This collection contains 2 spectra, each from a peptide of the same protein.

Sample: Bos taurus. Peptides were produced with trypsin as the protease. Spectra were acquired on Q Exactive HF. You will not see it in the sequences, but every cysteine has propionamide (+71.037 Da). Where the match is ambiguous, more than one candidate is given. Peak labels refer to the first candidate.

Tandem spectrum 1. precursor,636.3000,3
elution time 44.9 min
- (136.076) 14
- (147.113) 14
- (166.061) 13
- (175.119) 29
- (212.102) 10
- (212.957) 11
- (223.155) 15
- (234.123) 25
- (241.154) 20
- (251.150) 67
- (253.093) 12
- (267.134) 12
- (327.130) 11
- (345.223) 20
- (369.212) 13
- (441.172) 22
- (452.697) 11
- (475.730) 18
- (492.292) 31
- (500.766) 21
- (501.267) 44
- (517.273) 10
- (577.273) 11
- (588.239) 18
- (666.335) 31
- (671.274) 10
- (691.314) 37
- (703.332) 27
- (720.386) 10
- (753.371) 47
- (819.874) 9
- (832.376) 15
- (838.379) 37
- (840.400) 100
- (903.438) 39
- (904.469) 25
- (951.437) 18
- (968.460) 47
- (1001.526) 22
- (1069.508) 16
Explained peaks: 175.119 = y1 +R, 345.223 = y3 +GL, 492.292 = y4 +F, 666.335 = y5 +C, 753.371 = y6 +S, 840.400 = y7 +S, 968.460 = y8 +Q, 1069.508 = y9 +T, 251.150 = b2 +LH, 577.273 = b5 +PND, 691.314 = b6 +N, 838.379 = b7 +F, 951.437 = y8-NH3, 475.730 = y8-H2O++, 819.874 = y14-H2O++, 223.155 = a2, 212.102 = int(PN), 327.130 = int(PND), 441.172 = int(PNDN), 588.239 = int(PNDNF)
First choice: LHPNDNFTQSSCFGLR, near certain

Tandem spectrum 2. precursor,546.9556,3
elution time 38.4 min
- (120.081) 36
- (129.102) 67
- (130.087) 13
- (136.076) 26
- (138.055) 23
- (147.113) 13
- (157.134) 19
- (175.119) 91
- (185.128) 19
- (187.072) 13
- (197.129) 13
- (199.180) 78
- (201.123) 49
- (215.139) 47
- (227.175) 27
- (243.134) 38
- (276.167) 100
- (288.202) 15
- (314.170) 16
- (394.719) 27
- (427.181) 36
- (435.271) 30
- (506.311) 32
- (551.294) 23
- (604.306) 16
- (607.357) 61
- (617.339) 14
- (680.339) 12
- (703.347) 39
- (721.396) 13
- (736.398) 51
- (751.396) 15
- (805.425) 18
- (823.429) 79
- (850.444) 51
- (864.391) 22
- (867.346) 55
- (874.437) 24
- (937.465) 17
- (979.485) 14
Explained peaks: 175.119 = y1 +R, 288.202 = y2 +I, 435.271 = y3 +F, 506.311 = y4 +A, 607.357 = y5 +T, 736.398 = y6 +E, 823.429 = y7 +S, 185.128 = b2 +IA, 703.347 = b6, 805.425 = y7-H2O, 157.134 = a2, 120.081 = imm(F)
First choice: IAKEM[+15.9949]NLSETAFIR, near certain
Apparently also in the isolation window: IEAVQEFTR (2+, m/z 546.79): 243.134 = b2, 276.167 = y2, 314.170 = b3, 680.339 = y5, 850.444 = y7, 979.485 = y8

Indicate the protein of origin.
Phenazine biosynthesis-like domain-containing protein (PBLD, Q2HJF4).

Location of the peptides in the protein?
IAKEMNLSETAFIR (38-51), LHPNDNFTQSSCFGLR (53-68).

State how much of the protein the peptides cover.
Of the 288 residues in the protein, the peptides cover 30, or 10%.